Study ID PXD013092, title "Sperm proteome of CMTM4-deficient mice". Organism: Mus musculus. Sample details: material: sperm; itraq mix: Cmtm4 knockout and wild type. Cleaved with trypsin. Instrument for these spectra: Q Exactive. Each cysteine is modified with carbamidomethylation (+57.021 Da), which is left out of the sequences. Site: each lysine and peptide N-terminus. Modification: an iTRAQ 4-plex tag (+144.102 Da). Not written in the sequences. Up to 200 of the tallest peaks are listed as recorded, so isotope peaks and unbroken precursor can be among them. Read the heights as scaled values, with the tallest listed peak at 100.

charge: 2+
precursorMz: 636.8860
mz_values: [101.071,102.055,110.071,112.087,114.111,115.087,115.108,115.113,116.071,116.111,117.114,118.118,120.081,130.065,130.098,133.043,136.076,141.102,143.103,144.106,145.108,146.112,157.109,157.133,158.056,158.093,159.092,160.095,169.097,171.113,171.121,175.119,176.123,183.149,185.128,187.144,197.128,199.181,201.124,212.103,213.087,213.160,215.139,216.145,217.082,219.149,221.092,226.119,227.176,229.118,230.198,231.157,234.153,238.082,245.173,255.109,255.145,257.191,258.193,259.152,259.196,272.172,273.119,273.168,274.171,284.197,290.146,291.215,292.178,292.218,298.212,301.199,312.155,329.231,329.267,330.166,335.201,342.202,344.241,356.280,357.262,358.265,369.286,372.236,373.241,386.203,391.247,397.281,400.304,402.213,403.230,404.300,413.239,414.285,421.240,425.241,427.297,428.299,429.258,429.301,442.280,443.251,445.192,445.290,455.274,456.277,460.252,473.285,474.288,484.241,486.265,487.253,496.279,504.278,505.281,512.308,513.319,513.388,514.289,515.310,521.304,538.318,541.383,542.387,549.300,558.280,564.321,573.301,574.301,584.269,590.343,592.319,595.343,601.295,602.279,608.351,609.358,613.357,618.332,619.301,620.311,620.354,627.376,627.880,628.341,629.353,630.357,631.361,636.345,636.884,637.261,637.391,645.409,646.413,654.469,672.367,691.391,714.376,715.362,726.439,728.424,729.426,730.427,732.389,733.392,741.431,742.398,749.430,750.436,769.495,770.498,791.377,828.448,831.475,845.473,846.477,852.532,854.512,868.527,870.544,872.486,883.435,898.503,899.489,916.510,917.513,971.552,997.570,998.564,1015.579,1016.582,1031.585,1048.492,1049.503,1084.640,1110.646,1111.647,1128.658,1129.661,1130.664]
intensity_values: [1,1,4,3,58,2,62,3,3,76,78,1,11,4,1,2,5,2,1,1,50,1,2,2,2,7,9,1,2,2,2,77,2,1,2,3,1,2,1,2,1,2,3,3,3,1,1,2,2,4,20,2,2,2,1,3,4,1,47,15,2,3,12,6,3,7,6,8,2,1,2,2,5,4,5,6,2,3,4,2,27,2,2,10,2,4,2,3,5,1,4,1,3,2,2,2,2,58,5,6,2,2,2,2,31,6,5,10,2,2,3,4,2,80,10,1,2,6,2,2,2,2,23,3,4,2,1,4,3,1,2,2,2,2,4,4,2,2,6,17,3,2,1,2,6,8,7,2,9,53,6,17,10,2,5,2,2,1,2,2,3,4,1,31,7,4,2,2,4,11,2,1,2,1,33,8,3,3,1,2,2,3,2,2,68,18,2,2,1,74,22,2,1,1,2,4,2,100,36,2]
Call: LVALLDTLDR
Estimated confidence: 99%
Next best: none close
PTMs: only the fixed ones | Chemical formula: C54[13C]3H101N14[15N]O17 | Calculated monoisotopic mass: 1271.7571 Da | Mass error: +0.3 ppm | Explained intensity: 70% | Bond coverage: 9 of 9 | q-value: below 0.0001 | Source protein: Serine/threonine-protein phosphatase 2A activator (Ptpa, P58389) | Protein's organism: Mus musculus
Fragment matches:
imm. R-NH3: 112.087
tag reporter: 114.111
tag reporter: 115.108
tag reporter: 115.113
tag reporter: 116.111
tag reporter: 117.114
tag reporter isotope: 118.118
tag ion: 145.108
tag ion isotope: 146.112
y1-H2O: 157.109
internal AL-CO: 157.133
y1-NH3: 158.093
internal VA: 171.113
y1: 175.119
y1 isotope: 176.123
internal AL: 185.128
internal TL-CO: 187.144
internal TL-H2O: 197.128
internal LL-CO: 199.181
internal LD-CO: 201.124
internal TL: 215.139
internal DT: 217.082
internal LL: 227.176
internal LD: 229.118
a1: 230.198
b1: 258.193
b1 isotope: 259.196
y2-NH3: 273.119
internal VAL: 284.197
y2: 290.146
internal ALL: 298.212
internal LDT-H2O: 312.155
a2: 329.267
internal LDT: 330.166
internal LLD: 342.202
b2: 357.262
b2 isotope: 358.265
y3-NH3: 386.203
internal VALL: 397.281
a3: 400.304
y3: 403.230
internal ALLD: 413.239
b3: 428.299
b3 isotope: 429.301
internal LLDT: 443.251
internal DTLD: 445.192
y4-H2O: 486.265
y4-NH3: 487.253
y4: 504.278
y4 isotope: 505.281
a4: 513.388
b4: 541.383
b4 isotope: 542.387
y5-H2O: 601.295
y5-NH3: 602.279
y5: 619.301
prec-H2O 2+: 627.880
prec 2+: 636.884
prec 2+ isotope: 637.391
b5: 654.469
y6-H2O: 714.376
y6-NH3: 715.362
y6: 732.389
y6 isotope: 733.392
b6: 769.495
b6 isotope: 770.498
y7-NH3: 828.448
y7: 845.473
y7 isotope: 846.477
b7-H2O: 852.532
b7: 870.544
y8-H2O: 898.503
y8-NH3: 899.489
y8: 916.510
y8 isotope: 917.513
y9-H2O: 997.570
y9: 1015.579
y9 isotope: 1016.582